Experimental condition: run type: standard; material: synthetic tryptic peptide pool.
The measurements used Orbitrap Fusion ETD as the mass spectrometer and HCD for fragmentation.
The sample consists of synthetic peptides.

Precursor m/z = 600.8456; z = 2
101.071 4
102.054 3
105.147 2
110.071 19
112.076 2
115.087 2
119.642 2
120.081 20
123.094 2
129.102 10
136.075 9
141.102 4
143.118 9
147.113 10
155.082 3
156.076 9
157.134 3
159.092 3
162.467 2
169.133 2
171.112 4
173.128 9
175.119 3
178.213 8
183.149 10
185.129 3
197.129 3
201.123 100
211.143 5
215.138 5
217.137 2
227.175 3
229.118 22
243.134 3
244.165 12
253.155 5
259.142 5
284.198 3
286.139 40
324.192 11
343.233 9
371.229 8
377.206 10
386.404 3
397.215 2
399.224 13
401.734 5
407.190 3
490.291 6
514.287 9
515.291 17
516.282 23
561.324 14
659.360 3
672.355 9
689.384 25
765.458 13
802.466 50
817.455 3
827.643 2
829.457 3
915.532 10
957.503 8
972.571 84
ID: DIGLLQALTEK - secure
PTMs: none | Calculated monoisotopic mass: 1199.6762 Da | Intensity explained: 63% | Backbone bonds with an ion: 8 of 10 | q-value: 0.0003 | Measured neutral mass: 1199.677 Da | Peptide ends: one end was not made by the enzyme | Stretches of unproven order: D1-I2, T9-E10
Ion assignments:
101.071 4 imm(Q)
102.054 3 imm(E)
105.147 2 ?
110.071 19 ?
112.076 2 ?
115.087 2 ?
119.642 2 ?
120.081 20 ?
123.094 2 ?
129.102 10 y1-18
136.075 9 ?
141.102 4 ?
143.118 9 internal IG-28
147.113 10 y1
155.082 3 ?
156.076 9 ?
157.134 3 internal AL-28
159.092 3 ?
162.467 2 ?
169.133 2 ?
171.112 4 internal IG
173.128 9 ?
175.119 3 ?
178.213 8 ?
183.149 10 ?
185.129 3 internal AL
197.129 3 internal LT-18
201.123 100 a2
211.143 5 ?
215.138 5 internal LT
217.137 2 ?
227.175 3 internal LL
229.118 22 b2
243.134 3 ?
244.165 12 ?
253.155 5 ?
259.142 5 ?
284.198 3 internal IGL
286.139 40 b3
324.192 11 ?
343.233 9 ?
371.229 8 a4
377.206 10 y3
386.404 3 ?
397.215 2 ?
399.224 13 b4
401.734 5 y7(2+)
407.190 3 ?
490.291 6 y4
514.287 9 ?
515.291 17 ?
516.282 23 ?
561.324 14 y5
659.360 3 ?
672.355 9 y6-17
689.384 25 y6
765.458 13 ?
802.466 50 y7
817.455 3 ?
827.643 2 ?
829.457 3 ?
915.532 10 ?
957.503 8 ?
972.571 84 y9